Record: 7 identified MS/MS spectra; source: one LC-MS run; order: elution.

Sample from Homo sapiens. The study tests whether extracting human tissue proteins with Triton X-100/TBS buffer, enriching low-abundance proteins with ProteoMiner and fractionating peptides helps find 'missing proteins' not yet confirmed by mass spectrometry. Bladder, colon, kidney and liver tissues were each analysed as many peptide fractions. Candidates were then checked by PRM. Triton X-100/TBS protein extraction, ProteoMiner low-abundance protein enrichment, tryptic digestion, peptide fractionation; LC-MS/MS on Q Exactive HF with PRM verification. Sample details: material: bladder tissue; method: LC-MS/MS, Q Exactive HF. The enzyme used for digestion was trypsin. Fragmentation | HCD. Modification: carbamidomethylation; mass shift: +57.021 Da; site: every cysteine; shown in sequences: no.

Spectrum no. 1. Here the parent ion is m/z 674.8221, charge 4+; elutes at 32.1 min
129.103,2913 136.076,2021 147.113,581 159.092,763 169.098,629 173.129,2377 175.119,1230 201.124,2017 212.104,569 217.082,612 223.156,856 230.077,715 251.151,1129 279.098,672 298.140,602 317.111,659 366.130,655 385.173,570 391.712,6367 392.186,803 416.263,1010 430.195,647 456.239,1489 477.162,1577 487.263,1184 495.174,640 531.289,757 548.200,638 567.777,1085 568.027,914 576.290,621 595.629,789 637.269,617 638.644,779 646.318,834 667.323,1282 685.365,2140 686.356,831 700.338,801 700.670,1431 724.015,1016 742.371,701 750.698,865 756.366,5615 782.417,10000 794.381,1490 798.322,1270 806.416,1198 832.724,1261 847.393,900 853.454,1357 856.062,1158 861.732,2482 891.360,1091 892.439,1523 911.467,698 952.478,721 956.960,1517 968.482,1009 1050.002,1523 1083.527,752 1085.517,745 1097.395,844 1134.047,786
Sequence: LSDNPAWEGDKGNTKGDKHDDLQR
Probability: 0.99
Competing matches: none in contention
Chemical formula: C112H174N36O42
Bond coverage: 18 of 23
Protein: Replication termination factor 2 (RTF2, Q9BY42)
Stretches of unproven order: G12-K15, G16-D17, L22-Q23
Peaks accounted for:
129.103,2913(n/a) 136.076,2021(n/a) 147.113,581(n/a) 159.092,763(imm. W) 169.098,629(internal PA) 173.129,2377(a(2)+) 175.119,1230(y(1)+) 201.124,2017(b(2)+) 212.104,569(internal NP) 217.082,612(n/a) 223.156,856(n/a) 230.077,715(internal DN) 251.151,1129(n/a) 279.098,672(n/a) 298.140,602(b(3)-H2O+) 317.111,659(internal SDN) 366.130,655(n/a) 385.173,570(n/a) 391.712,6367(n/a) 392.186,803(n/a) 416.263,1010(y(3)+) 430.195,647(b(4)+) 456.239,1489(y(7)++) 477.162,1577(n/a) 487.263,1184(n/a) 495.174,640(n/a) 531.289,757(y(4)+) 548.200,638(n/a) 567.777,1085(n/a) 568.027,914(n/a) 576.290,621(y(15)+++) 595.629,789(n/a) 637.269,617(n/a) 638.644,779(b(18)+++) 646.318,834(y(5)+) 667.323,1282(n/a) 685.365,2140(n/a) 686.356,831(n/a) 700.338,801(y(18)+++) 700.670,1431(y(18)+++ isotope) 724.015,1016(y(19)+++) 742.371,701(y(13)++) 750.698,865(n/a) 756.366,5615(y(20)+++) 782.417,10000(n/a) 794.381,1490(y(21)+++) 798.322,1270(n/a) 806.416,1198(y(14)++) 832.724,1261(y(22)+++) 847.393,900(n/a) 853.454,1357(n/a) 856.062,1158(n/a) 861.732,2482(y(23)+++) 891.360,1091(n/a) 892.439,1523(y(16)++) 911.467,698(y(7)+) 952.478,721(n/a) 956.960,1517(y(17)++) 968.482,1009(n/a) 1050.002,1523(y(18)++) 1083.527,752(y(9)+) 1085.517,745(y(19)++) 1097.395,844(n/a) 1134.047,786(y(20)++)
Apparently also in the isolation window: ESYDAPPTPSGAR (2+), giving 217.082 [b(2)+], 487.263 [y(5)+], 495.174 [b(4)+], 685.365 [y(7)+], 782.417 [y(8)+], 853.454 [y(9)+], 968.482 [y(10)+]

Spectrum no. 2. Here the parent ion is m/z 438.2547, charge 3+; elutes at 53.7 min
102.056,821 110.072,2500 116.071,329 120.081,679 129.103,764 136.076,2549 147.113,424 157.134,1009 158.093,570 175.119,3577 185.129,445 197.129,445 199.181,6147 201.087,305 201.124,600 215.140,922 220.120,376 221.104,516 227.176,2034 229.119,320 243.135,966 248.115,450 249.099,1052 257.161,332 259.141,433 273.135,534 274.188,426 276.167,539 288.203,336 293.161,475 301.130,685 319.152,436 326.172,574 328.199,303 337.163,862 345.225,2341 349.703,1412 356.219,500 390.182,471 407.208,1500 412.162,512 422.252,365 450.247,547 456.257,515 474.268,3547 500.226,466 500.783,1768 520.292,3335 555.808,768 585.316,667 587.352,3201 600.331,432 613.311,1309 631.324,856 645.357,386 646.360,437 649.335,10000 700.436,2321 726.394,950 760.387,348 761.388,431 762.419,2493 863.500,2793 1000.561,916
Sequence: LAQHYLLEAVR
Probability: 0.90
Competing matches: none in contention
Chemical formula: C60H97N17O16
Bond coverage: 10 of 10
Protein: SH3 domain and tetratricopeptide repeat-containing protein 1 (SH3TC1, Q8TE82)
Stretches of unproven order: none
Peaks accounted for:
102.056,821(imm. E) 110.072,2500(imm. H) 116.071,329(n/a) 120.081,679(n/a) 129.103,764(n/a) 136.076,2549(imm. Y) 147.113,424(n/a) 157.134,1009(a(2)+) 158.093,570(y(1)-NH3+) 175.119,3577(y(1)+) 185.129,445(b(2)+) 197.129,445(n/a) 199.181,6147(internal LL-CO) 201.087,305(internal EA) 201.124,600(n/a) 215.140,922(internal LE-CO) 220.120,376(n/a) 221.104,516(n/a) 227.176,2034(internal LL) 229.119,320(n/a) 243.135,966(internal LE) 248.115,450(n/a) 249.099,1052(n/a) 257.161,332(y(2)-NH3+) 259.141,433(n/a) 273.135,534(internal HY-CO) 274.188,426(y(2)+) 276.167,539(n/a) 288.203,336(n/a) 293.161,475(n/a) 301.130,685(internal HY) 319.152,436(n/a) 326.172,574(n/a) 328.199,303(y(3)-NH3+) 337.163,862(internal AQH) 345.225,2341(y(3)+) 349.703,1412(n/a) 356.219,500(internal LLE) 390.182,471(n/a) 407.208,1500(n/a) 412.162,512(n/a) 422.252,365(a(4)+) 450.247,547(b(4)+) 456.257,515(y(4)-H2O+) 474.268,3547(y(4)+) 500.226,466(internal AQHY) 500.783,1768(y(8)++) 520.292,3335(n/a) 555.808,768(y(9)-H2O++) 585.316,667(a(5)+) 587.352,3201(y(5)+) 600.331,432(y(10)++) 613.311,1309(b(5)+) 631.324,856(n/a) 645.357,386(n/a) 646.360,437(n/a) 649.335,10000(n/a) 700.436,2321(y(6)+) 726.394,950(b(6)+) 760.387,348(n/a) 761.388,431(n/a) 762.419,2493(n/a) 863.500,2793(y(7)+) 1000.561,916(y(8)+)

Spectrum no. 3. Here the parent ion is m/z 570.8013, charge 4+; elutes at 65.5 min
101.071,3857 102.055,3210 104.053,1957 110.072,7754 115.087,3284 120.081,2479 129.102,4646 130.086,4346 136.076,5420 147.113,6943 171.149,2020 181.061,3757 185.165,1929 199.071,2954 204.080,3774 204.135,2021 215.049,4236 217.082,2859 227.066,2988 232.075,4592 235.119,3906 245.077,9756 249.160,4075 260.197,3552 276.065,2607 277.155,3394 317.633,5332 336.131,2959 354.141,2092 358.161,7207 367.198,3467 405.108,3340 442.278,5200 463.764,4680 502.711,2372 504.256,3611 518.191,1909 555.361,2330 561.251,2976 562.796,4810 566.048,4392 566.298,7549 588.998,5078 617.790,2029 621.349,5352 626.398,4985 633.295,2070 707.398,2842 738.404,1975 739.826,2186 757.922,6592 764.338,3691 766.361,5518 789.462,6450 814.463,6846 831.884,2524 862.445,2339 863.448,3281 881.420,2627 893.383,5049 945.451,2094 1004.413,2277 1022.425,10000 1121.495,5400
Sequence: QDSSPHLTSQRPVDMVQLLK picked at isotope +1
Probability: 0.90
Competing matches: none in contention
Chemical formula: C97H163N29O32S
Bond coverage: 7 of 19
Protein: Msx2-interacting protein (SPEN, Q96T58)
Stretches of unproven order: Q1-S4, S9-L18
Peaks accounted for:
101.071,3857(a(1)+) 102.055,3210(n/a) 104.053,1957(imm. M) 110.072,7754(imm. H) 115.087,3284(n/a) 120.081,2479(n/a) 129.102,4646(y(1)-H2O+) 130.086,4346(y(1)-NH3+) 136.076,5420(n/a) 147.113,6943(y(1)+) 171.149,2020(n/a) 181.061,3757(n/a) 185.165,1929(n/a) 199.071,2954(n/a) 204.080,3774(n/a) 204.135,2021(n/a) 215.049,4236(n/a) 217.082,2859(n/a) 227.066,2988(b(2)-NH3+) 232.075,4592(n/a) 235.119,3906(n/a) 245.077,9756(n/a) 249.160,4075(n/a) 260.197,3552(y(2)+) 276.065,2607(n/a) 277.155,3394(n/a) 317.633,5332(b(6)-H2O++) 336.131,2959(n/a) 354.141,2092(n/a) 358.161,7207(n/a) 367.198,3467(n/a) 405.108,3340(n/a) 442.278,5200(n/a) 463.764,4680(n/a) 502.711,2372(n/a) 504.256,3611(n/a) 518.191,1909(n/a) 555.361,2330(n/a) 561.251,2976(n/a) 562.796,4810(n/a) 566.048,4392(precursor-H2O++++) 566.298,7549(precursor-NH3++++) 588.998,5078(y(15)+++) 617.790,2029(n/a) 621.349,5352(y(16)+++) 626.398,4985(n/a) 633.295,2070(n/a) 707.398,2842(y(12)++) 738.404,1975(n/a) 739.826,2186(n/a) 757.922,6592(y(13)++) 764.338,3691(n/a) 766.361,5518(b(14)-NH3++) 789.462,6450(n/a) 814.463,6846(y(14)++) 831.884,2524(b(15)-NH3++) 862.445,2339(n/a) 863.448,3281(n/a) 881.420,2627(b(16)-NH3++) 893.383,5049(n/a) 945.451,2094(b(17)-NH3++) 1004.413,2277(n/a) 1022.425,10000(n/a) 1121.495,5400(n/a)

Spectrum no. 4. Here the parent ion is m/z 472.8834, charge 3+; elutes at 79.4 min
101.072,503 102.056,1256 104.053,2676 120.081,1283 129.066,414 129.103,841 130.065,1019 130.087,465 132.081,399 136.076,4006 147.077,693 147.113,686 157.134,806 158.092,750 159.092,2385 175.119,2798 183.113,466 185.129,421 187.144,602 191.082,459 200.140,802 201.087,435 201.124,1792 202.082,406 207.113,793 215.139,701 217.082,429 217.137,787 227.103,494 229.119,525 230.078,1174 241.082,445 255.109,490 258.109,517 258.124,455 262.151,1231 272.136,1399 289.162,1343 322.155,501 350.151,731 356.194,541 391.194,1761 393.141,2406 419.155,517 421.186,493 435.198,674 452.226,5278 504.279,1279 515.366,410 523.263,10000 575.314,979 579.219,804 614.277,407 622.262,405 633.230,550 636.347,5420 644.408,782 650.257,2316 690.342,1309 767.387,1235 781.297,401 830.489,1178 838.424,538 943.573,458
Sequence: NDYWAMLAYNR
Probability: 0.99
Competing matches: none in contention
Chemical formula: C64H89N17O18S
Bond coverage: 9 of 10
Protein: WW domain-containing oxidoreductase (WWOX, Q9NZC7)
Stretches of unproven order: N1-D2
Peaks accounted for:
101.072,503(n/a) 102.056,1256(n/a) 104.053,2676(imm. M) 120.081,1283(n/a) 129.066,414(n/a) 129.103,841(n/a) 130.065,1019(n/a) 130.087,465(n/a) 132.081,399(n/a) 136.076,4006(imm. Y) 147.077,693(n/a) 147.113,686(n/a) 157.134,806(internal LA-CO) 158.092,750(y(1)-NH3+) 159.092,2385(imm. W) 175.119,2798(y(1)+) 183.113,466(n/a) 185.129,421(internal LA) 187.144,602(n/a) 191.082,459(n/a) 200.140,802(n/a) 201.087,435(n/a) 201.124,1792(n/a) 202.082,406(a(2)+) 207.113,793(n/a) 215.139,701(n/a) 217.082,429(n/a) 217.137,787(n/a) 227.103,494(n/a) 229.119,525(n/a) 230.078,1174(b(2)+) 241.082,445(n/a) 255.109,490(n/a) 258.109,517(n/a) 258.124,455(internal WA) 262.151,1231(n/a) 272.136,1399(y(2)-NH3+) 289.162,1343(y(2)+) 322.155,501(internal YW-CO) 350.151,731(internal YW) 356.194,541(n/a) 391.194,1761(n/a) 393.141,2406(b(3)+) 419.155,517(n/a) 421.186,493(internal YWA) 435.198,674(y(3)-NH3+) 452.226,5278(y(3)+) 504.279,1279(n/a) 515.366,410(n/a) 523.263,10000(y(4)+) 575.314,979(n/a) 579.219,804(b(4)+) 614.277,407(n/a) 622.262,405(a(5)+) 633.230,550(b(5)-NH3+) 636.347,5420(y(5)+) 644.408,782(n/a) 650.257,2316(b(5)+) 690.342,1309(n/a) 767.387,1235(y(6)+) 781.297,401(b(6)+) 830.489,1178(n/a) 838.424,538(y(7)+) 943.573,458(n/a)
Apparently also in the isolation window: SSEAVIWEVLRK (3+), giving 147.113 [y(1)+], 515.366 [y(4)+], 644.408 [y(5)+], 830.489 [y(6)+], 943.573 [y(7)+]

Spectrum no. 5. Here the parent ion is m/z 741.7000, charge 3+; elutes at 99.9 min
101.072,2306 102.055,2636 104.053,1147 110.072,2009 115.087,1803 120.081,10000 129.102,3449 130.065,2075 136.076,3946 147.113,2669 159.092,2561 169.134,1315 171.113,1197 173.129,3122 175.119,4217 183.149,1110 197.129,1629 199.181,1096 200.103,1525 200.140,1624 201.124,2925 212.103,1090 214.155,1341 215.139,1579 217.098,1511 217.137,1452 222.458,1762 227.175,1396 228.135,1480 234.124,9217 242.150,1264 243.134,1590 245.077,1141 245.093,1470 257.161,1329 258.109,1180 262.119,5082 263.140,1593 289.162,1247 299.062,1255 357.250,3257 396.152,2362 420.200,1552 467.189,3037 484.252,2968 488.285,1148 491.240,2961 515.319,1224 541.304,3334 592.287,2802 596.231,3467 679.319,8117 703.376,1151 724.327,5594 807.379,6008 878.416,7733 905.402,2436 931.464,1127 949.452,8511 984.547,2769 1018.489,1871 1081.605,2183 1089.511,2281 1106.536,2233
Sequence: NFSGAELEGLVR(+0.98)AAQSTAMNR
Probability: 0.99
Competing matches: none in contention
Chemical formula: C92H151N29O33S
Bond coverage: 13 of 20
Protein: Vesicle-fusing ATPase (NSF, P46459)
Stretches of unproven order: N1-F2, S3-G9
Peaks accounted for:
101.072,2306(imm. Q) 102.055,2636(imm. E) 104.053,1147(imm. M) 110.072,2009(n/a) 115.087,1803(n/a) 120.081,10000(imm. F) 129.102,3449(n/a) 130.065,2075(n/a) 136.076,3946(n/a) 147.113,2669(n/a) 159.092,2561(n/a) 169.134,1315(n/a) 171.113,1197(internal GL) 173.129,3122(n/a) 175.119,4217(y(1)+) 183.149,1110(n/a) 197.129,1629(n/a) 199.181,1096(n/a) 200.103,1525(internal AQ) 200.140,1624(n/a) 201.124,2925(n/a) 212.103,1090(n/a) 214.155,1341(n/a) 215.139,1579(internal EL-CO) 217.098,1511(n/a) 217.137,1452(n/a) 222.458,1762(n/a) 227.175,1396(n/a) 228.135,1480(n/a) 234.124,9217(a(2)+) 242.150,1264(n/a) 243.134,1590(internal EL) 245.077,1141(n/a) 245.093,1470(b(2)-NH3+) 257.161,1329(internal VR(+0.98)) 258.109,1180(internal GAE) 262.119,5082(b(2)+) 263.140,1593(n/a) 289.162,1247(y(2)+) 299.062,1255(n/a) 357.250,3257(n/a) 396.152,2362(n/a) 420.200,1552(y(3)+) 467.189,3037(n/a) 484.252,2968(n/a) 488.285,1148(n/a) 491.240,2961(y(4)+) 515.319,1224(n/a) 541.304,3334(n/a) 592.287,2802(y(5)+) 596.231,3467(n/a) 679.319,8117(y(6)+) 703.376,1151(n/a) 724.327,5594(n/a) 807.379,6008(y(7)+) 878.416,7733(y(8)+) 905.402,2436(b(9)+) 931.464,1127(n/a) 949.452,8511(y(9)+) 984.547,2769(n/a) 1018.489,1871(b(10)+) 1081.605,2183(n/a) 1089.511,2281(y(10)-NH3+) 1106.536,2233(y(10)+)

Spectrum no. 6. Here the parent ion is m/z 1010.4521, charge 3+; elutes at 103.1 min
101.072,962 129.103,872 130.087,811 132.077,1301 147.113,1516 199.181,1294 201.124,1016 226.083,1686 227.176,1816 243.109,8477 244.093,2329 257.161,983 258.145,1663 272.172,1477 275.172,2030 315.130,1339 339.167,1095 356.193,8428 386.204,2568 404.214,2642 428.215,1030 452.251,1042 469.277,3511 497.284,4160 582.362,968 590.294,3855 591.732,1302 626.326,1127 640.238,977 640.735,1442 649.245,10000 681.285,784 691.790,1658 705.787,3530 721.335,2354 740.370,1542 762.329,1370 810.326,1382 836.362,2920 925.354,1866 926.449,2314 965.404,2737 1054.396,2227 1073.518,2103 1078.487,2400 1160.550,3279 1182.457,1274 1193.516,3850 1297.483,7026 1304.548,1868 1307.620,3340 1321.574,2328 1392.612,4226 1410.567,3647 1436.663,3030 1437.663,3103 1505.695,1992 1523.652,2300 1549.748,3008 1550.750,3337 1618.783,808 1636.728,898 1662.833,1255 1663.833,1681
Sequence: ADLHDEEDEQDILLAQDLEDMWEQK picked at isotope +1
Probability: 0.90
Competing matches: none in contention
Chemical formula: C128H194N32O51S
Bond coverage: 19 of 24
Protein: Large ribosomal subunit protein mL46 (MRPL46, Q9H2W6)
Stretches of unproven order: A1-E6
Peaks accounted for:
101.072,962(imm. Q) 129.103,872(y(1)-H2O+) 130.087,811(y(1)-NH3+) 132.077,1301(n/a) 147.113,1516(y(1)+) 199.181,1294(internal IL-CO) 201.124,1016(n/a) 226.083,1686(n/a) 227.176,1816(internal IL) 243.109,8477(n/a) 244.093,2329(internal QD) 257.161,983(y(2)-H2O+) 258.145,1663(y(2)-NH3+) 272.172,1477(n/a) 275.172,2030(y(2)+) 315.130,1339(internal AQD) 339.167,1095(n/a) 356.193,8428(n/a) 386.204,2568(y(3)-H2O+) 404.214,2642(y(3)+) 428.215,1030(internal LAQD) 452.251,1042(n/a) 469.277,3511(n/a) 497.284,4160(n/a) 582.362,968(n/a) 590.294,3855(y(4)+) 591.732,1302(b(10)++) 626.326,1127(n/a) 640.238,977(b(11)-H2O++) 640.735,1442(b(11)-NH3++) 649.245,10000(b(11)++) 681.285,784(b(6)+) 691.790,1658(n/a) 705.787,3530(b(12)++) 721.335,2354(y(5)+) 740.370,1542(n/a) 762.329,1370(b(13)++) 810.326,1382(b(7)+) 836.362,2920(y(6)+) 925.354,1866(b(8)+) 926.449,2314(n/a) 965.404,2737(y(7)+) 1054.396,2227(b(9)+) 1073.518,2103(n/a) 1078.487,2400(y(8)+) 1160.550,3279(n/a) 1182.457,1274(b(10)+) 1193.516,3850(y(9)+) 1297.483,7026(b(11)+) 1304.548,1868(y(10)-NH3+) 1307.620,3340(n/a) 1321.574,2328(y(10)+) 1392.612,4226(y(11)+) 1410.567,3647(b(12)+) 1436.663,3030(n/a) 1437.663,3103(n/a) 1505.695,1992(y(12)+) 1523.652,2300(b(13)+) 1549.748,3008(n/a) 1550.750,3337(n/a) 1618.783,808(y(13)+) 1636.728,898(b(14)+) 1662.833,1255(n/a) 1663.833,1681(n/a)

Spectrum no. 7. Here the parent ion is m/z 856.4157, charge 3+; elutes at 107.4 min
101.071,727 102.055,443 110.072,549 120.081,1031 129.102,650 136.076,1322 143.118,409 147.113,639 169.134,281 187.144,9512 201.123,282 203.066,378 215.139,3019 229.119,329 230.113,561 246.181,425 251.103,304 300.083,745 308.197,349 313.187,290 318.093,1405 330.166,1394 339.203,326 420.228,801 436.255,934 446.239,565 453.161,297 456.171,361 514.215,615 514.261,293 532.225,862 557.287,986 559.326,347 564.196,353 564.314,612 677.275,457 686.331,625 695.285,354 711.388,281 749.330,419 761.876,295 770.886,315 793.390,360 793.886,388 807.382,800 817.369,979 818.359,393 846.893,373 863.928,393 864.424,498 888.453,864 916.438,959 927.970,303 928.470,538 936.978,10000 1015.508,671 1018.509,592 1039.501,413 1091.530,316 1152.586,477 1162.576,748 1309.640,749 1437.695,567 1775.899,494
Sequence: TLDSDYPPLQQFFVVMEHCLK
Probability: 0.99
Competing matches: none in contention
Chemical formula: C117H175N27O34S2
Bond coverage: 15 of 20
Protein: RUN and FYVE domain-containing protein 2 (RUFY2, Q8WXA3)
Stretches of unproven order: T1-L2, S4-D5, P8-Q10, C19-L20
Peaks accounted for:
101.071,727(imm. Q) 102.055,443(imm. E) 110.072,549(imm. H) 120.081,1031(imm. F) 129.102,650(y(1)-H2O+) 136.076,1322(imm. Y) 143.118,409(n/a) 147.113,639(y(1)+) 169.134,281(n/a) 187.144,9512(a(2)+) 201.123,282(internal LD-CO) 203.066,378(internal DS) 215.139,3019(b(2)+) 229.119,329(internal LD) 230.113,561(n/a) 246.181,425(n/a) 251.103,304(n/a) 300.083,745(internal DSD-H2O) 308.197,349(internal PPL) 313.187,290(n/a) 318.093,1405(internal DSD) 330.166,1394(b(3)+) 339.203,326(internal PLQ) 420.228,801(y(3)+) 436.255,934(internal PPLQ) 446.239,565(n/a) 453.161,297(n/a) 456.171,361(n/a) 514.215,615(b(5)-H2O+) 514.261,293(n/a) 532.225,862(b(5)+) 557.287,986(y(4)+) 559.326,347(n/a) 564.196,353(n/a) 564.314,612(internal PPLQQ) 677.275,457(b(6)-H2O+) 686.331,625(y(5)+) 695.285,354(b(6)+) 711.388,281(n/a) 749.330,419(n/a) 761.876,295(n/a) 770.886,315(n/a) 793.390,360(n/a) 793.886,388(n/a) 807.382,800(n/a) 817.369,979(y(6)+) 818.359,393(n/a) 846.893,373(n/a) 863.928,393(n/a) 864.424,498(n/a) 888.453,864(y(14)++) 916.438,959(y(7)+) 927.970,303(y(15)-H2O++) 928.470,538(y(15)-NH3++) 936.978,10000(y(15)++) 1015.508,671(y(8)+) 1018.509,592(y(16)++) 1039.501,413(n/a) 1091.530,316(n/a) 1152.586,477(n/a) 1162.576,748(y(9)+) 1309.640,749(y(10)+) 1437.695,567(y(11)+) 1775.899,494(y(14)+)